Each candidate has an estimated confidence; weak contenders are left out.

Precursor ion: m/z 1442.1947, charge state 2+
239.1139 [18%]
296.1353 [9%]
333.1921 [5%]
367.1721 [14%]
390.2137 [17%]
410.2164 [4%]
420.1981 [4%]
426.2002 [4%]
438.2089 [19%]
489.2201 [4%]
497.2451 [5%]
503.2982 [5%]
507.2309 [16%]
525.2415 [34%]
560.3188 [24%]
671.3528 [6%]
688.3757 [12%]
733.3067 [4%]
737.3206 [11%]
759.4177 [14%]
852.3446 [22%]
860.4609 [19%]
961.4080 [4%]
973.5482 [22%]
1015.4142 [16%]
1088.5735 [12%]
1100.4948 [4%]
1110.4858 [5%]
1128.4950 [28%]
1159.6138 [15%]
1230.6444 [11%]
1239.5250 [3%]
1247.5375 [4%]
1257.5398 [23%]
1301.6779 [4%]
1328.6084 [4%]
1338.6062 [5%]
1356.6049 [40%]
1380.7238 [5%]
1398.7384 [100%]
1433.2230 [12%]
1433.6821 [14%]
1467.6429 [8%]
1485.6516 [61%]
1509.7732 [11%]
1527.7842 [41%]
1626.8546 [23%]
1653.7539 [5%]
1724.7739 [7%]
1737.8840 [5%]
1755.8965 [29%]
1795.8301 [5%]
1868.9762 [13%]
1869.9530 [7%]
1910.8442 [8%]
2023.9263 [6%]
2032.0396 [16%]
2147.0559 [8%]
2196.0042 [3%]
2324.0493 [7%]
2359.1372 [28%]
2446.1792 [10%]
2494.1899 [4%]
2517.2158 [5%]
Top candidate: THGAASPDDYIEVEPAAADITAQGLGWK, near certain
Molecular formula: C127H191N33O44
Theoretical neutral mass: 2882.3723 Da
Intensity explained: 97%
Cleavages seen: 24 of 27
Measured neutral mass: 2882.375 Da
Identified fragments:
239.1139  b2
296.1353  b3
333.1921  y2
367.1721  b4
390.2137  y3
410.2164  a5
420.1981  b5-H2O
426.2002  int. PAAAD
438.2089  b5
497.2451  a6
503.2982  y4
507.2309  b6-H2O
525.2415  b6
560.3188  y5
671.3528  y6-NH3
688.3757  y6
733.3067  int. PDDYIE
737.3206  b8
759.4177  y7
852.3446  b9
860.4609  y8
973.5482  y9
1015.4142  b10
1088.5735  y10
1100.4948  a11
1110.4858  b11-H2O
1128.4950  b11
1159.6138  y11
1230.6444  y12
1239.5250  b12-H2O
1257.5398  b12
1301.6779  y13
1328.6084  a13
1338.6062  b13-H2O
1356.6049  b13
1380.7238  y14-H2O
1398.7384  y14
1433.6821  parent-NH3 2+
1467.6429  b14-H2O
1485.6516  b14
1509.7732  y15-H2O
1527.7842  y15
1626.8546  y16
1653.7539  b16
1724.7739  b17
1737.8840  y17-H2O
1755.8965  y17
1795.8301  b18
1868.9762  y18
1910.8442  b19
2023.9263  b20
2032.0396  y19
2147.0559  y20
2196.0042  b22
2324.0493  b23
2359.1372  y22
2446.1792  y23
2494.1899  b25
2517.2158  y24

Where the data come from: Taxonomy: Maribacter sp. MAR_2009_72. The sample: strain: MAR_2009_72 (DSM 29384); material: cells; medium: HaHa_100V with 0.3 g/L casamino acids; treatment: galactose; dose: 2 g/L; time: harvest at OD600 0.25. Proteolytic enzyme: trypsin. The instrument was Q Exactive HF, and the fragmentation method was HCD.